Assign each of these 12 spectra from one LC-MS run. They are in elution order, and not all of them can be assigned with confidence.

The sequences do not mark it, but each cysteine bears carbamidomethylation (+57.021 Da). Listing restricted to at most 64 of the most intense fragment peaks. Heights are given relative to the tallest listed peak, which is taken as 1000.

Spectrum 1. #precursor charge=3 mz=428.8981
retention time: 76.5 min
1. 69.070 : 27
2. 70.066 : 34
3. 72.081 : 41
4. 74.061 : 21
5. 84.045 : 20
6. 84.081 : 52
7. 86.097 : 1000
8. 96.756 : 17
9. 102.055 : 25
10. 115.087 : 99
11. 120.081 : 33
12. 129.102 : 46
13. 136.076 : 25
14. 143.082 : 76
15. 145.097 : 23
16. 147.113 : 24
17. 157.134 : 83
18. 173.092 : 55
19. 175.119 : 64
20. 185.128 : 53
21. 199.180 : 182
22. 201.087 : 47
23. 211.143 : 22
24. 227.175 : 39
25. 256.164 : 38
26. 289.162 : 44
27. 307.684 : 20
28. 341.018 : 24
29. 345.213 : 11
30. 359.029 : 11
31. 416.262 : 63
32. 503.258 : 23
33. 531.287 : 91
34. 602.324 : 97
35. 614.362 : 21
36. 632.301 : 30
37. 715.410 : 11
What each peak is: 175.119 is y1 | 614.362 is y5 | 307.684 is y5^2 | 227.175 is b2 | 199.180 is a2 | 157.134 is int. LA-CO | 173.092 is int. AE-CO | 185.128 is int. LA | 201.087 is int. AE | 70.066 is Imm-P | 72.081 is Imm-V | 84.045 is Imm-E-H2O | 84.081 is Imm-K-NH3 | 86.097 is Imm-L/I | 102.055 is Imm-E
Proposed peptide: LLAEEDPDKVR
Probability correct: 75%
Next best: anything else (confidence 25%)
Probably mixed in: AAIADLQR, 2+, precursor 429.25. Ions: 143.082 is b2 | 256.164 is b3 | 416.262 is y3 | 531.287 is y4 | 602.324 is y5 | 715.410 is y6

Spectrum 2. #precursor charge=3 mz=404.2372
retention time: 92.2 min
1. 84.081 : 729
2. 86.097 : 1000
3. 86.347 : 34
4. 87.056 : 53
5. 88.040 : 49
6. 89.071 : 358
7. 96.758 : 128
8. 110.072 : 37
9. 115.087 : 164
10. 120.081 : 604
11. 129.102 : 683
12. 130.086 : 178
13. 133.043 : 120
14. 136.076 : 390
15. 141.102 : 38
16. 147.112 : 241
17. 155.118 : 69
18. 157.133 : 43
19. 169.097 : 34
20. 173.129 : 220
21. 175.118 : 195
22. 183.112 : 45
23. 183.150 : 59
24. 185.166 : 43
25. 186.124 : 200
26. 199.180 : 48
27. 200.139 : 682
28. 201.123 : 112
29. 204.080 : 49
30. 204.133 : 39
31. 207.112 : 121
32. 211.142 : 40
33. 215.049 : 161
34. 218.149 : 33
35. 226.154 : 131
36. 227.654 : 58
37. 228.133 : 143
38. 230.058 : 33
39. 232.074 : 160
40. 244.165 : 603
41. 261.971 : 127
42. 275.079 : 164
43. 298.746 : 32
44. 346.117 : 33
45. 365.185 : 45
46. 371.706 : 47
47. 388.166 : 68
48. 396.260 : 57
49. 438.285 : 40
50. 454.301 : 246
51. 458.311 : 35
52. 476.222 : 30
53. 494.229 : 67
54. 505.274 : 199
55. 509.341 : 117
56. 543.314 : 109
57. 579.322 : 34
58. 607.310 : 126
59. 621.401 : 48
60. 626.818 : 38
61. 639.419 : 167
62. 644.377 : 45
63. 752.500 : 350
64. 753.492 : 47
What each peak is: 147.112 is y1 | 244.165 is y2 | 454.301 is y4 | 227.654 is y4^2 | 639.419 is y6 | 752.500 is y7 | 232.074 is b2 | 346.117 is b3 | 129.102 is y1-H2O | 130.086 is y1-NH3 | 226.154 is y2-H2O | 204.080 is a2 | 388.166 is int. CNI | 396.260 is int. LGKP | 84.081 is Imm-K-NH3 | 86.097 is Imm-L/I | 87.056 is Imm-N | 133.043 is Imm-C(cam)
Proposed peptide: ACNILGKPLPK
Probability correct: 99%
Next best: none
Formula: C54H95N15O14S

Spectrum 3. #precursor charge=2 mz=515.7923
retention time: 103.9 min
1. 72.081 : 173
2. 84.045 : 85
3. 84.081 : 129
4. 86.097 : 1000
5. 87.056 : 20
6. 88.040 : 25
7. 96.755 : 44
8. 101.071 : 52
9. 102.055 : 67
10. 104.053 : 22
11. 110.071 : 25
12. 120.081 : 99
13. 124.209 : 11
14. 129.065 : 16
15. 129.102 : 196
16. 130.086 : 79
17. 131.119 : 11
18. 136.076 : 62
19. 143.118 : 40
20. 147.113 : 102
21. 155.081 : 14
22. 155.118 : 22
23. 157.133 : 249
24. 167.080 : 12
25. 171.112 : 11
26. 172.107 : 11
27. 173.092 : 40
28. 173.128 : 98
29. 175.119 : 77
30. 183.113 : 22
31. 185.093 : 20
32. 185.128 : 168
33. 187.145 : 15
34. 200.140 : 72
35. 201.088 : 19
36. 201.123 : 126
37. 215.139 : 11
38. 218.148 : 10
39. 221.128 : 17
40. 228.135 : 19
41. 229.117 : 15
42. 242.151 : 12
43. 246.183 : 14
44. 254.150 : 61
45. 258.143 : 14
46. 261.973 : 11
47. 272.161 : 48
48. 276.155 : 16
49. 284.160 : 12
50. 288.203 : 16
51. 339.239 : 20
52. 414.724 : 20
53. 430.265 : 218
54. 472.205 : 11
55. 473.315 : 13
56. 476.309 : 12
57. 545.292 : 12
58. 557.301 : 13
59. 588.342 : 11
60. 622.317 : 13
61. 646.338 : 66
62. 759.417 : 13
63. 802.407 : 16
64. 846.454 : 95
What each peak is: 147.113 is y1 | 246.183 is y2 | 430.265 is y4 | 545.292 is y5 | 646.338 is y6 | 759.417 is y7 | 846.454 is y8 | 185.128 is b2 | 272.161 is b3 | 129.102 is y1-H2O | 130.086 is y1-NH3 | 414.724 is y8-H2O^2 | 254.150 is b3-H2O | 157.133 is a2 | 167.080 is int. PS-H2O | 173.128 is int. SI-CO | 183.113 is int. SI-H2O | 185.093 is int. PS | 187.145 is int. IT-CO | 201.123 is int. SI | 215.139 is int. IT | 284.160 is int. PSV | 72.081 is Imm-V | 84.081 is Imm-K-NH3 | 86.097 is Imm-L/I | 88.040 is Imm-D
Proposed peptide: LASITDPSVK
Probability correct: 99%
Next best: none
Formula: C45H79N11O16

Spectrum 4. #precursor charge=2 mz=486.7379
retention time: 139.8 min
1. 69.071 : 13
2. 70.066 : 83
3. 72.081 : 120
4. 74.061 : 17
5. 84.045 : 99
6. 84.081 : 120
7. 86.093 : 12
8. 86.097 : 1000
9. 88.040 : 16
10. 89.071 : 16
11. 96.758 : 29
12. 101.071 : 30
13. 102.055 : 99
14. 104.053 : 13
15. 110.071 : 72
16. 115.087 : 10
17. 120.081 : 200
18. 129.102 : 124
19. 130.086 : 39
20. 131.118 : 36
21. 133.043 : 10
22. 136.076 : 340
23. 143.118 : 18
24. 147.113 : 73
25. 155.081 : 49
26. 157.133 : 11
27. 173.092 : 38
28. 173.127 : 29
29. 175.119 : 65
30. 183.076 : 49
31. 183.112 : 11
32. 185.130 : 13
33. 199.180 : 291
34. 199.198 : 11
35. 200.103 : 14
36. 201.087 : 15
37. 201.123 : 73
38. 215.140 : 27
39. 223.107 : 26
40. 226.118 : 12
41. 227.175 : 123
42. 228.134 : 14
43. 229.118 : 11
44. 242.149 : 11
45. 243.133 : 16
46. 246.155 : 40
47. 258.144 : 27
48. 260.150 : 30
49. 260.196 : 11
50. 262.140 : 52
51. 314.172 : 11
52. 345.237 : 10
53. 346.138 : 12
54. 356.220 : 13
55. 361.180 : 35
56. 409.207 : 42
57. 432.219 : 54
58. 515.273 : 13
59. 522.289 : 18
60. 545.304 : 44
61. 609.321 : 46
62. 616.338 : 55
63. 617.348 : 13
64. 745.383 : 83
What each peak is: 147.113 is y1 | 262.140 is y2 | 409.207 is y3 | 522.289 is y4 | 609.321 is y5 | 201.087 is b2 | 129.102 is y1-H2O | 130.086 is y1-NH3 | 183.076 is b2-H2O | 346.138 is b3-H2O | 102.055 is a1 | 173.092 is a2 | 173.127 is int. SL-CO | 183.112 is int. SL-H2O | 201.123 is int. SL | 84.045 is Imm-E-H2O | 84.081 is Imm-K-NH3 | 86.097 is Imm-L/I | 88.040 is Imm-D | 120.081 is Imm-F | 136.076 is Imm-Y
Proposed peptide: EAYSLFDK
Probability correct: 99%
Next best: none
Formula: C45H65N9O15
Probably mixed in: LLEALAGER, 2+, precursor 486.28. Ions: 175.119 is y1 | 227.175 is b2 | 356.220 is b3 | 361.180 is y3 | 432.219 is y4 | 545.304 is y5 | 616.338 is y6 | 745.383 is y7

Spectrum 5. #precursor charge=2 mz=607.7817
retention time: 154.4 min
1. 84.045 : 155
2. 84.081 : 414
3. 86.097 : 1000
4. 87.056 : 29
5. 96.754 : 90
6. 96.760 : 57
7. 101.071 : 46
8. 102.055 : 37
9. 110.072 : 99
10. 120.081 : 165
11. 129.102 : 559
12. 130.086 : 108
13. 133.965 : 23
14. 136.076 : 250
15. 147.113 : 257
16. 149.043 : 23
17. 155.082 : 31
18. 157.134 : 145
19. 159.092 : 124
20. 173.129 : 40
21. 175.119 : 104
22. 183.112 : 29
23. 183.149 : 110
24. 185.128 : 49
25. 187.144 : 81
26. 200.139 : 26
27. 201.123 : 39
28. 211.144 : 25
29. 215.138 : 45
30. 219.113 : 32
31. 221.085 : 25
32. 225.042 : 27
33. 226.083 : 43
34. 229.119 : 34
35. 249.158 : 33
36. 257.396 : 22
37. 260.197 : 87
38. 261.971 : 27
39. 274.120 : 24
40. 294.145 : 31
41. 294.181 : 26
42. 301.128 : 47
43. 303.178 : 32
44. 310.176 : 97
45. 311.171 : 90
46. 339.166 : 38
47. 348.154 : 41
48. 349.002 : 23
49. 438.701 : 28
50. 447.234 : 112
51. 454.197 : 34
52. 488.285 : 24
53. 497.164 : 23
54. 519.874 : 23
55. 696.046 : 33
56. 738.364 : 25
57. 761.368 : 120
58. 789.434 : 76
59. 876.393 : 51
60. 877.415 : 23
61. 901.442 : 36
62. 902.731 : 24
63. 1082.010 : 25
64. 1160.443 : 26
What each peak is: 147.113 is y1 | 310.176 is y2 | 447.234 is y3 | 761.368 is y5 | 876.393 is y6 | 438.701 is y6^2 | 226.083 is b2 | 339.166 is b3 | 454.197 is b4 | 129.102 is y1-H2O | 130.086 is y1-NH3 | 84.045 is a1 | 311.171 is a3 | 201.123 is int. ID-CO | 229.119 is int. ID | 301.128 is int. HY | 84.081 is Imm-K-NH3 | 86.097 is Imm-L/I | 87.056 is Imm-N | 101.071 is Imm-Q | 110.072 is Imm-H | 136.076 is Imm-Y | 159.092 is Imm-W
Proposed peptide: [Gln->pyro-Glu]-QNIDWQHYK
Probability correct: 99%
Next best: none
Formula: C56H75N15O16

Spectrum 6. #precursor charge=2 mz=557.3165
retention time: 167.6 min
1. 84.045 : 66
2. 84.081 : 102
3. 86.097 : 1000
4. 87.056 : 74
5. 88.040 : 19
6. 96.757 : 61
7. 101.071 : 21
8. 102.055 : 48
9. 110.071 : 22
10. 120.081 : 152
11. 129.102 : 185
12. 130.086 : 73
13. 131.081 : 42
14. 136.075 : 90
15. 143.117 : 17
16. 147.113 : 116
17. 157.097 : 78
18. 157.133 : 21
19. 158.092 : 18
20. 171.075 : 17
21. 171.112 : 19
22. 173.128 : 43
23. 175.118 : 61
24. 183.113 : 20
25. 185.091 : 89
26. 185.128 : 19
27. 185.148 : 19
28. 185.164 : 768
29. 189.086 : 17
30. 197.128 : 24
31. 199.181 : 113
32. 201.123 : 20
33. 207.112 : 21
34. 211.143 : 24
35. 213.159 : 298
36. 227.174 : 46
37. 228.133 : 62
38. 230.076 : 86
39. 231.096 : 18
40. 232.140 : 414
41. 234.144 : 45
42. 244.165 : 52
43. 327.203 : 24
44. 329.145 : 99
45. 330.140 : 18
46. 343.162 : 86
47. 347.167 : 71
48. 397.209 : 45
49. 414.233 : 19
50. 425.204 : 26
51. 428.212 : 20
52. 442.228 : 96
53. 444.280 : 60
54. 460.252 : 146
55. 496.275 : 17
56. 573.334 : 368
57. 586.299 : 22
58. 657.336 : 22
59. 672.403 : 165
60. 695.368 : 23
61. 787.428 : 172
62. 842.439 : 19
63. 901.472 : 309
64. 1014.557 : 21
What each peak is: 175.118 is y1 | 232.140 is y2 | 347.167 is y3 | 460.252 is y4 | 573.334 is y5 | 672.403 is y6 | 787.428 is y7 | 901.472 is y8 | 1014.557 is y9 | 213.159 is b2 | 327.203 is b3 | 442.228 is b4 | 158.092 is y1-NH3 | 330.140 is y3-NH3 | 425.204 is b4-NH3 | 185.164 is a2 | 414.233 is a4 | 199.181 is int. IL-CO | 227.174 is int. IL | 228.133 is int. LN | 230.076 is int. ND | 329.145 is int. NDV | 343.162 is int. LND | 86.097 is Imm-L/I | 87.056 is Imm-N | 88.040 is Imm-D
Proposed peptide: VLNDVILDGR
Probability correct: 99%
Next best: none
Formula: C48H84N14O16

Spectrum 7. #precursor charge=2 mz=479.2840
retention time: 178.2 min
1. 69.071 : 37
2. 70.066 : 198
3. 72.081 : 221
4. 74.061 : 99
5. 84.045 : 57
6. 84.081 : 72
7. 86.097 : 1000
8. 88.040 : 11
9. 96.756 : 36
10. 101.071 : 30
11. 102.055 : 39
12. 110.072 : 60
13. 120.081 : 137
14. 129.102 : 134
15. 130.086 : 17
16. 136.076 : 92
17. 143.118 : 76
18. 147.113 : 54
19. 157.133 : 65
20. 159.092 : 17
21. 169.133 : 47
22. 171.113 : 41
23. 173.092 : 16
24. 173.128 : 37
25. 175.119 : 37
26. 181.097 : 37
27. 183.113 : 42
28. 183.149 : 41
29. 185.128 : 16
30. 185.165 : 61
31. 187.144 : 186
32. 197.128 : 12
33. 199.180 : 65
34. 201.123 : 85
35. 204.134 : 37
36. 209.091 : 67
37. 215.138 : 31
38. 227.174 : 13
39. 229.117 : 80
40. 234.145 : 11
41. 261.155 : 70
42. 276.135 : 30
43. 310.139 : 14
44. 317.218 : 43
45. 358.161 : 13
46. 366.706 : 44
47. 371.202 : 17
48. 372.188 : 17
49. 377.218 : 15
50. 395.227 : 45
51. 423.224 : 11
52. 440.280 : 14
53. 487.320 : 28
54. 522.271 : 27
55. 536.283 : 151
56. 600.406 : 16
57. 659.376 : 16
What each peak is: 147.113 is y1 | 204.134 is y2 | 317.218 is y3 | 487.320 is y5 | 600.406 is y6 | 229.117 is b2 | 358.161 is b3 | 129.102 is y1-H2O | 130.086 is y1-NH3 | 201.123 is a2 | 143.118 is int. AV-CO | 157.133 is int. LA-CO | 171.113 is int. AV | 185.128 is int. LA | 72.081 is Imm-V | 84.045 is Imm-E-H2O | 84.081 is Imm-K-NH3 | 86.097 is Imm-L/I | 88.040 is Imm-D | 102.055 is Imm-E
Proposed peptide: LDELAVIGK
Probability correct: 99%
Next best: none
Formula: C43H76N10O14

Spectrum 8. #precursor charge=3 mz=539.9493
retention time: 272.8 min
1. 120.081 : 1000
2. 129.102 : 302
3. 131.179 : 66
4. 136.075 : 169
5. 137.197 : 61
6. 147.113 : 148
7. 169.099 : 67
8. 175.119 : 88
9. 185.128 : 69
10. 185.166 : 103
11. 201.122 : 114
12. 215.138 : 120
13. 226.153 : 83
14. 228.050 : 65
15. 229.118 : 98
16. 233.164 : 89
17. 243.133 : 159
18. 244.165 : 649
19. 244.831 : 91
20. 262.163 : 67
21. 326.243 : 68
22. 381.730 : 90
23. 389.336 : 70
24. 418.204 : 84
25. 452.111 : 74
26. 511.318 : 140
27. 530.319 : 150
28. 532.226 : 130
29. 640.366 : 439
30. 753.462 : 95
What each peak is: 147.113 is y1 | 244.165 is y2 | 511.318 is y5 | 640.366 is y6 | 532.226 is b5 | 129.102 is y1-H2O | 226.153 is y2-H2O | 201.122 is int. DL-CO | 215.138 is int. IE-CO | 229.118 is int. DL | 243.133 is int. IE | 120.081 is Imm-F
Proposed peptide: TSDLDVSFIEGPIPK
Probability correct: 90%
Next best: none
Formula: C73H116N16O25

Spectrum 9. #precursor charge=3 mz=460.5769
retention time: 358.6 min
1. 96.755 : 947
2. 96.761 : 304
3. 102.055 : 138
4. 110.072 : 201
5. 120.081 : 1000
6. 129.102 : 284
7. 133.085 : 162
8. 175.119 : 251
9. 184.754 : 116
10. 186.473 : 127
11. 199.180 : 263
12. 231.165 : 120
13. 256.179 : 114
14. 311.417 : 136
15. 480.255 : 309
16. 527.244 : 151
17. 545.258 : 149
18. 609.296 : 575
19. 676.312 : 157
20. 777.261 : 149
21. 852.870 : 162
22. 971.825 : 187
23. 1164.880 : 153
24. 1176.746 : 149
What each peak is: 175.119 is y1 | 480.255 is y4 | 609.296 is y5 | 545.258 is b6 | 527.244 is b6-H2O | 102.055 is Imm-E | 120.081 is Imm-F
Proposed peptide: LGSASEIIEAFSR
Probability correct: 90%
Next best: none
Formula: C60H98N16O21

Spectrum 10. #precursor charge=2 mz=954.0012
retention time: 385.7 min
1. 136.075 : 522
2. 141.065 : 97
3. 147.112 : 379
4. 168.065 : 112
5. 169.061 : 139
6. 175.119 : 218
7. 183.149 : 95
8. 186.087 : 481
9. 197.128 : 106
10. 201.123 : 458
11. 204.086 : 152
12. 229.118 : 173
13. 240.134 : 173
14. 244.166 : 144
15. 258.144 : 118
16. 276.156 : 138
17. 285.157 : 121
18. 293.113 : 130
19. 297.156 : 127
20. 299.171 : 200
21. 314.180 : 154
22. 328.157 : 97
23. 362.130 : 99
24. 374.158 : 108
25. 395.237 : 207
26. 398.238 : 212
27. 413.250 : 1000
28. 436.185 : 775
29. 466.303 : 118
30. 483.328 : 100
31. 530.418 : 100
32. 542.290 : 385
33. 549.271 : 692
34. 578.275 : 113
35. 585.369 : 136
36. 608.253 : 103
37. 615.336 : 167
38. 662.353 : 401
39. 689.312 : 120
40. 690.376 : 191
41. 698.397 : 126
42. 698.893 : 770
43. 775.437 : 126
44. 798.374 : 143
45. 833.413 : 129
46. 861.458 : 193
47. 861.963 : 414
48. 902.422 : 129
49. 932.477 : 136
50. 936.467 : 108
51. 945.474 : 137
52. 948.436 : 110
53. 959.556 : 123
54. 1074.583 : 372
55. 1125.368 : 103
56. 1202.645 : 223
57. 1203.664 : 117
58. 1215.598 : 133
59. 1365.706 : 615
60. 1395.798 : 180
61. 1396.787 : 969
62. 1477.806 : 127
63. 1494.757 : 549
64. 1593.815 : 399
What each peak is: 147.112 is y1 | 276.156 is y2 | 436.185 is y3 | 549.271 is y4 | 662.353 is y5 | 775.437 is y6 | 959.556 is y8 | 1074.583 is y9 | 1202.645 is y10 | 1365.706 is y11 | 1494.757 is y12 | 1593.815 is y13 | 861.458 is y14^2 | 186.087 is b2 | 314.180 is b3 | 413.250 is b4 | 542.290 is b5 | 833.413 is b7 | 948.436 is b8 | 258.144 is y2-H2O | 169.061 is b2-NH3 | 297.156 is b3-NH3 | 395.237 is b4-H2O | 201.123 is int. VE-CO | 229.118 is int. VE | 293.113 is int. EY | 136.075 is Imm-Y
Proposed peptide: GQKVEYQDALLLLCEK
Probability correct: 99%
Next best: none
Formula: C84H139N21O27S

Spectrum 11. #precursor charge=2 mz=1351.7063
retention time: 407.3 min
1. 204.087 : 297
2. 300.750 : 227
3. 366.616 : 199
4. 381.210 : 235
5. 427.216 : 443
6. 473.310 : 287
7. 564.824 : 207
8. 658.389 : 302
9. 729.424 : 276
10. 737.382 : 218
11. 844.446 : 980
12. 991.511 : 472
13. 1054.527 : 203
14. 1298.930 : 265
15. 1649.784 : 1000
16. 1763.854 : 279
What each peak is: 473.310 is y4 | 658.389 is y6 | 729.424 is y7 | 844.446 is y8 | 991.511 is y9 | 1649.784 is y14 | 427.216 is int. PTLD
Proposed peptide: ILSPTLDSLLCQEQLFDAGQNVIK
Probability correct: 90%
Next best: none
Formula: C119H196N30O39S

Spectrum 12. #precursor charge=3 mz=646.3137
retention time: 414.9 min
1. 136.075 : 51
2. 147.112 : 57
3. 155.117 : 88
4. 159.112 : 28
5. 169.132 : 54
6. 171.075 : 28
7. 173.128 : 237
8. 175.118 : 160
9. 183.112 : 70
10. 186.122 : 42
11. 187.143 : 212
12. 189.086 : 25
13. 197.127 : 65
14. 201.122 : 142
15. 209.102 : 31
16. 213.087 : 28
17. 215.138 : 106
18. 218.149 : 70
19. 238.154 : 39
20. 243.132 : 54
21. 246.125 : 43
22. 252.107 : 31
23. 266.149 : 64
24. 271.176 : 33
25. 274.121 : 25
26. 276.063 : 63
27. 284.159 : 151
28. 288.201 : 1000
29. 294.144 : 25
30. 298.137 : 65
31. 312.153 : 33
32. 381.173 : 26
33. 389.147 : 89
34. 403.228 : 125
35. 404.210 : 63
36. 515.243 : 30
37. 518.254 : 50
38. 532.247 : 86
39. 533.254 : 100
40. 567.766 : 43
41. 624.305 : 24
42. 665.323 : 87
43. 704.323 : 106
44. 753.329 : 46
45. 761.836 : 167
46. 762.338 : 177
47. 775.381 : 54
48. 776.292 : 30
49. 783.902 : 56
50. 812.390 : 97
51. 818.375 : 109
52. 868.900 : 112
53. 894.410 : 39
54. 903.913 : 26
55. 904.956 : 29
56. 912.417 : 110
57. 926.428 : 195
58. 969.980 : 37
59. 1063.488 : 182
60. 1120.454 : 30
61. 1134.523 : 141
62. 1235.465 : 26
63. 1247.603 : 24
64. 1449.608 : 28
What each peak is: 175.118 is y1 | 288.201 is y2 | 403.228 is y3 | 518.254 is y4 | 665.323 is y5 | 812.390 is y6 | 926.428 is y7 | 1063.488 is y8 | 532.247 is y8^2 | 1134.523 is y9 | 567.766 is y9^2 | 1247.603 is y10 | 624.305 is y10^2 | 704.323 is y11^2 | 761.836 is y12^2 | 818.375 is y13^2 | 868.900 is y14^2 | 912.417 is y15^2 | 201.122 is b2 | 271.176 is y2-NH3 | 753.329 is y12-NH3^2 | 183.112 is b2-H2O | 284.159 is b3-H2O | 173.128 is a2 | 171.075 is int. ST-H2O | 187.143 is int. TL-CO | 189.086 is int. ST | 197.127 is int. TL-H2O | 209.102 is int. AH | 215.138 is int. TL | 246.125 is int. CL-CO | 252.107 is int. HN | 274.121 is int. CL | 276.063 is int. DC | 389.147 is int. LDC | 762.338 is y12^2 isotope
Proposed peptide: LSTLDCLAHNFFDDLR
Probability correct: 99%
Next best: none
Formula: C85H129N23O27S

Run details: The sample was sourced from Trichoplax sp. H2. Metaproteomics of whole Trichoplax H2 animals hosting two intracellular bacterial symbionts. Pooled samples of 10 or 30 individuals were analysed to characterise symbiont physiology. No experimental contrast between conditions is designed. FASP digestion of pooled Trichoplax (10 or 30 animals), 0.8-3 ug peptide, nanoLC 75 cm C18 column with 460 min gradient, Q Exactive Plus. Sample details: material: whole animals. The digest was prepared with trypsin. Precursors were fragmented using HCD.